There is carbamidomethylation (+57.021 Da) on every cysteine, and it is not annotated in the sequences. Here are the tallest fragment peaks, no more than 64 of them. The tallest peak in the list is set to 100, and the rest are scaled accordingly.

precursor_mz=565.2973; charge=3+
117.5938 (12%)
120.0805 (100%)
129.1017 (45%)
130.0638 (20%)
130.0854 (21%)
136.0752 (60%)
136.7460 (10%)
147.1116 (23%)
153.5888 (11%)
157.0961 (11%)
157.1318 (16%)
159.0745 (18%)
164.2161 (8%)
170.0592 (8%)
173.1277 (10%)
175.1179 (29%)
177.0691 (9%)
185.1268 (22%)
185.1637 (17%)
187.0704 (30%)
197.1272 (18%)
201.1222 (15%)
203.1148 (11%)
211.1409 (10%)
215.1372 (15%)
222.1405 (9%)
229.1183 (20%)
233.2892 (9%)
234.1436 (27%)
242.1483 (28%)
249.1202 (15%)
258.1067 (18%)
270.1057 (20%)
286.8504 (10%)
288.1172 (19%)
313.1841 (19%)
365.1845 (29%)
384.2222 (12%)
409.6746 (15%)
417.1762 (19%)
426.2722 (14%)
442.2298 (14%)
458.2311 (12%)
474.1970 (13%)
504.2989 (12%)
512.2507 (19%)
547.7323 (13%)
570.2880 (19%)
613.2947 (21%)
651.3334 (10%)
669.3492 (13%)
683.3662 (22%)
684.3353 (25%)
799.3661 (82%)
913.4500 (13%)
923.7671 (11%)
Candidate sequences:
1) IALQAGEVIDATFMSK (confidence 98%)
PTMs: none | Molecular formula: C75H124N18O24S | Monoisotopic mass: 1692.8757 Da | Mass error: -3.3 ppm | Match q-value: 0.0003 | Protein match: Isocitrate dehydrogenase [NADP] (idh, A0A0K2G8E9) | Residues: 215-230 | Organism: Nitrospira moscoviensis | Neutral mass: 1692.870 Da | Order not shown by the fragments: I1-A2, L3-Q4, A5-E7, V8-I9
Assignments:
- F immonium, 120.0805
- y1-H2O, 129.1017
- y1-NH3, 130.0854
- y1, 147.1116
- a2, 157.1318
- b2, 185.1268
- y2, 234.1436
- internal AGE, 258.1067
- internal DAT-H2O, 270.1057
- internal DAT, 288.1172
- internal ALQ, 313.1841
- y3, 365.1845
- internal ALQA, 384.2222
- b4, 426.2722
- y4, 512.2507
- y5, 613.2947
- b7, 683.3662
- y6, 684.3353
- y7, 799.3661

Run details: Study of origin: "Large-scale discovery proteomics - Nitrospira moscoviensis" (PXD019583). Material from Nitrospira moscoviensis was analysed. Sample conditions: run type: fraction series; strain: M-1; genome: NZ_CP011801.1; material: cells; medium: NOB mineral salts medium with nitrite; setting: membrane bioreactor, steady state; extract: soluble protein fraction, high pH reversed-phase fractionated; fraction: high pH fraction 6. Digestion: trypsin. The instrument used was Q Exactive.